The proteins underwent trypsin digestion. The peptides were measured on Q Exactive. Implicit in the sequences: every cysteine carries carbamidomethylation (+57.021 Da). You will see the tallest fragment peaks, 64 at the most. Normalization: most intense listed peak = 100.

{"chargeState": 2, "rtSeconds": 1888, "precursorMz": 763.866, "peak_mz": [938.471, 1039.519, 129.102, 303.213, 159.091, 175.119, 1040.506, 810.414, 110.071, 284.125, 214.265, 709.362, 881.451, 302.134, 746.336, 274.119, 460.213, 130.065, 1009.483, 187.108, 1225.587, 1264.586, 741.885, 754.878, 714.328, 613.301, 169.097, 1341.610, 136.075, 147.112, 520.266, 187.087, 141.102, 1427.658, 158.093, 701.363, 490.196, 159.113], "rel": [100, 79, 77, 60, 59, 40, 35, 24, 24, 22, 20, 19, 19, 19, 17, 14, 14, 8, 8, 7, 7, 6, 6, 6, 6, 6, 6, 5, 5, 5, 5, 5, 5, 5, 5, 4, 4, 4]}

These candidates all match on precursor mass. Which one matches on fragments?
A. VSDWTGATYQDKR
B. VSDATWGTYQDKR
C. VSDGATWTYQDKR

(A)
In terms of matched b and y ions, the counts are 14 for A, 10 for B and 10 for C.

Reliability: 99%
Interpreted peaks: imm. Y = 136.08, y1-NH3+ = 158.09, imm. W = 159.09, a2+ = 159.11, b2-H2O+ = 169.10, y1+ = 175.12, b2+ = 187.11, b3-H2O+ = 284.13, b3+ = 302.13, y2+ = 303.21, int. SDWT = 490.20, y9++ = 520.27, y10++ = 613.30, y5+ = 709.36, y12++ = 714.33, y6+ = 810.41, y7+ = 881.45, y8+ = 938.47, y9+ = 1039.52, y10+ = 1225.59, y12+ = 1427.66